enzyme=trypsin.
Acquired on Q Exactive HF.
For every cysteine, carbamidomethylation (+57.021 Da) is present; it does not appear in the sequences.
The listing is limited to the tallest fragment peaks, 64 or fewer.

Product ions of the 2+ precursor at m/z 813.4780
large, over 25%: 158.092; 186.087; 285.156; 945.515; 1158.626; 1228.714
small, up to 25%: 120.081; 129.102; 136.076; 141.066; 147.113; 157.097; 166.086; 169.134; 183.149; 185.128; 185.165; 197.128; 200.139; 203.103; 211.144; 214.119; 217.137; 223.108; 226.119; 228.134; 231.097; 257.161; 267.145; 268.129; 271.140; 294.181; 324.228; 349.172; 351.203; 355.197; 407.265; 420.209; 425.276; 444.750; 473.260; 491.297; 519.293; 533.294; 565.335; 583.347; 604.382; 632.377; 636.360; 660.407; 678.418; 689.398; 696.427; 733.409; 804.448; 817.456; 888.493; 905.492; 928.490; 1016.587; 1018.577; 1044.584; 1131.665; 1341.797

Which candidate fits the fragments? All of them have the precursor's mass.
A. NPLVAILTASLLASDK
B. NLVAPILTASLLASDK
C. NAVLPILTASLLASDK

C (NAVLPILTASLLASDK). How many b and y ions does each candidate match? 9 for A, 11 for B and 13 for C.

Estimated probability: 99%
Peak annotations:
b(3) 285.156
b(2) 186.087
y(12) 1228.714
a(2) 158.092
internal LP-CO 183.149
internal LP 211.144
y(1)-H2O 129.102
y(10) 1018.577
a(3) 257.161
b(3)-NH3 268.129
y(9) 905.492
internal LPI 324.228
y(7) 733.409
b(3)-H2O 267.145
y(5) 533.294
y(4) 420.209
y(8) 804.448
y(13) 1341.797
internal PILTAS 583.347
y(1) 147.113
y(3) 349.172
internal PILT 425.276
internal LA 185.128
y(11) 1131.665